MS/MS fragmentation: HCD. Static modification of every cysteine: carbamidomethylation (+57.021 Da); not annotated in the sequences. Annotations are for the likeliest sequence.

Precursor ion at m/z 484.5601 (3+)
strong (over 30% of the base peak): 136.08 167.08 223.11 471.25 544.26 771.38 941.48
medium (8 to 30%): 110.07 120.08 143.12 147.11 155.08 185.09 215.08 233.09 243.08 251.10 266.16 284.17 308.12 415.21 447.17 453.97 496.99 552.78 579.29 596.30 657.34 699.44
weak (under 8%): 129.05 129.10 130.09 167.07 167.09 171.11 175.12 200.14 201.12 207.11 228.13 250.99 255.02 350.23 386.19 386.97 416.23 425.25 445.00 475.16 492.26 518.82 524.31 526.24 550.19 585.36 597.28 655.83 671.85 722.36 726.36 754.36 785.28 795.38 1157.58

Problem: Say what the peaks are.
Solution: 147.11 (y1 +K); 284.17 (y2 +H); 415.21 (y3 +M); 544.26 (y4 +E); 657.34 (y5 +I); 771.38 (y6 +N); 386.19 (y6(2+)); 941.48 (y8 +GL); 471.25 (y8(2+)); 552.78 (y9(2+) +Y); 596.30 (y10(2+) +S); 129.10 (y1-H2O); 130.09 (y1-NH3); 266.16 (y2-H2O); 526.24 (y4-H2O); 754.36 (y6-NH3); 243.08 (b2-H2O); 550.19 (b5-H2O); 233.09 (a2); 143.12 (internal GL-CO); 171.11 (internal GL); 200.14 (internal LN-CO); 223.11 (internal SY-CO); 228.13 (internal LN); 251.10 (internal SY); 308.12 (internal SYG); 110.07 (immonium H); 136.08 (immonium Y)

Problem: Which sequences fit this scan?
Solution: EMSYGLNIEMHK
Confidence: firm, 99%
Not ruled out: n/a

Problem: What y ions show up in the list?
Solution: y1, y2, y3, y4, y5, y6, y8, y9 and y10.

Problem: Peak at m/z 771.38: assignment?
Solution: Peak at m/z 771.38, assigned y6: the last 6 residues (NIEMHK), charge 1+.

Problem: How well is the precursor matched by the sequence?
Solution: The theoretical m/z is 484.5601, which gives an error of 0.0 ppm.

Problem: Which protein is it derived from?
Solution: Transducin-like enhancer protein 1 (TLE1, Q04724), residues 66 to 77; the same sequence is also encoded elsewhere (other genes: 4).